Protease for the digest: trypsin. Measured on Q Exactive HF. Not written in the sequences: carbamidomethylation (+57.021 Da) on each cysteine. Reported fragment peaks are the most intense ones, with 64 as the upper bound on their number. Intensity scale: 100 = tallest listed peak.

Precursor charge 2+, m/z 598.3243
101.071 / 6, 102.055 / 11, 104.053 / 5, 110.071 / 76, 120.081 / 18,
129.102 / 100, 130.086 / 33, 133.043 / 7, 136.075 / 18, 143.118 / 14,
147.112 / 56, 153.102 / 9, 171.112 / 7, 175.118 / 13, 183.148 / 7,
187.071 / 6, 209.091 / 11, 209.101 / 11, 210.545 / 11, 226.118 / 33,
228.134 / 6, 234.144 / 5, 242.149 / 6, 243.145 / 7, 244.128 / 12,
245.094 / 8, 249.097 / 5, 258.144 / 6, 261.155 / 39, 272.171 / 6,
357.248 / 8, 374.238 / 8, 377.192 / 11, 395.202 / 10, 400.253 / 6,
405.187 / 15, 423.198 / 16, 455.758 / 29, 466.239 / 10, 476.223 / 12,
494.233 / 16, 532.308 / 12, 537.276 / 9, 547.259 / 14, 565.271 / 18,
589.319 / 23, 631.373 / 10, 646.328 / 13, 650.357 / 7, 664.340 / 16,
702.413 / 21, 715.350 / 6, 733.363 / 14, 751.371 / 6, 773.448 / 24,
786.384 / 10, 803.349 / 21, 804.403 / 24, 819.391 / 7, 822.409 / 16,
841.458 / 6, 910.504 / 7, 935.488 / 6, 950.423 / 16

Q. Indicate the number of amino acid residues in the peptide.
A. Residue count: 12.

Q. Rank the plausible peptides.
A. {"EGVHAAVSALNK": "99%"}

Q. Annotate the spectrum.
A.
102.055	a1
110.071	imm H
129.102	y1-H2O
130.086	y1-NH3
143.118	AV-CO internal
147.112	y1
171.112	AV internal
187.071	b2
209.101	HA internal
228.134	LN internal
242.149	AAV internal
243.145	y2-H2O
244.128	y2-NH3
258.144	a3
261.155	y2
374.238	y3
395.202	a4
405.187	b4-H2O
423.198	b4
455.758	y9²⁺
466.239	a5
476.223	b5-H2O
494.233	b5
532.308	y5
537.276	a6
547.259	b6-H2O
565.271	b6
589.319	precursor-H2O²⁺
631.373	y6
646.328	b7-H2O
664.340	b7
702.413	y7
733.363	b8-H2O
751.371	b8
773.448	y8
804.403	b9-H2O
822.409	b9
910.504	y9
935.488	b10

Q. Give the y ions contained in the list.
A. y1, y2, y3, y5, y6, y7, y8 and y9.

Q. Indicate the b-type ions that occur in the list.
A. b2, b4, b5, b6, b7, b8, b9 and b10.